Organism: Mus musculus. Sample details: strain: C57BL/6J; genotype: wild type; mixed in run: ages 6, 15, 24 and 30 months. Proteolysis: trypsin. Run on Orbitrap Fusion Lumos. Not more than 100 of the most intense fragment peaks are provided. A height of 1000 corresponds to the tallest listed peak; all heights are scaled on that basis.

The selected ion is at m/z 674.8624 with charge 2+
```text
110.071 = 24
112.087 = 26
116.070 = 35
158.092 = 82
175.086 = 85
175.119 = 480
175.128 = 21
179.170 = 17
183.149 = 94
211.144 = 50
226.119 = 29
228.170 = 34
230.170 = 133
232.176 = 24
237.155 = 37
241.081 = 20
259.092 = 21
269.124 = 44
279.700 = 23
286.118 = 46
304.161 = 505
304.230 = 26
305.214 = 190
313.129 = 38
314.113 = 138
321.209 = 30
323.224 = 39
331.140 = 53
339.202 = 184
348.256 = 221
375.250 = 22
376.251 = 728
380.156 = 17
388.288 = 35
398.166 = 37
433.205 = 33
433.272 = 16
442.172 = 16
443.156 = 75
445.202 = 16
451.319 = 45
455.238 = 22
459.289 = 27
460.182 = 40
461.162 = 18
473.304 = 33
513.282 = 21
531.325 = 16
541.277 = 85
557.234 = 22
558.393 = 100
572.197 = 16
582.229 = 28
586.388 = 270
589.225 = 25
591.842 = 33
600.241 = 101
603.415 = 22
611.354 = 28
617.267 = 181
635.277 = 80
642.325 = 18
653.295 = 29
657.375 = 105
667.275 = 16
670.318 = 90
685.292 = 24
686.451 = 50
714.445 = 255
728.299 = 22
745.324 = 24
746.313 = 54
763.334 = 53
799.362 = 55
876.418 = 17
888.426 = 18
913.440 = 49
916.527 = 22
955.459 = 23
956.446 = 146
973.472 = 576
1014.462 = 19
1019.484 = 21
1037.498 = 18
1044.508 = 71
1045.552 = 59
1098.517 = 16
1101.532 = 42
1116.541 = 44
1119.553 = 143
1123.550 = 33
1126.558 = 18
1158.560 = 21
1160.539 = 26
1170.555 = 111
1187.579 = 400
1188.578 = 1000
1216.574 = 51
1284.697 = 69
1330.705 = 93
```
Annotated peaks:
| m/z | ion |
|---|---|
| 175.12 | y1 |
| 304.16 | y2 |
| 433.21 | y3 |
| 635.28 | y4 |
| 763.33 | y5 |
| 876.42 | y6 |
| 973.47 | y7 |
| 376.25 | b1 |
| 473.30 | b2 |
| 586.39 | b3 |
| 714.45 | b4 |
| 916.53 | b5 |
| 158.09 | y1-NH3 |
| 617.27 | y4-H2O |
| 745.32 | y5-H2O |
| 746.31 | y5-NH3 |
| 955.46 | y7-H2O |
| 956.45 | y7-NH3 |
| 348.26 | a1 |
| 558.39 | a3 |
| 686.45 | a4 |
| 183.15 | PI-CO internal |
| 211.14 | PI internal |
| 241.08 | EE-H2O internal |
| 259.09 | EE internal |
| 331.14 | QW[Oxidation] internal |
| 339.20 | PIQ internal |
| 442.17 | QW[Oxidation]E-H2O internal |
| 460.18 | QW[Oxidation]E internal |
| 541.28 | PIQW[Oxidation] internal |
| 589.23 | QW[Oxidation]EE internal |
| 670.32 | PIQW[Oxidation]E internal |
| 799.36 | PIQW[Oxidation]EE internal |
| 112.09 | imm. R-NH3 |
| 305.21 | tag ion |
Ranked matches: {"[TMTpro]-APIQW[Oxidation]EER": "90%"}
Modifications: a TMTpro tag on the N-terminus and oxidation on W5
Molecular formula: C54[13C]7H94N14[15N]2O18
Monoisotopic mass: 1347.7108 Da
Error: -0.4 ppm
Matched intensity: 55%
Source protein: Isocitrate dehydrogenase [NAD] subunit alpha, mitochondrial (Idh3a, Q9D6R2)
Residues: 59-66
Order not shown by the fragments: none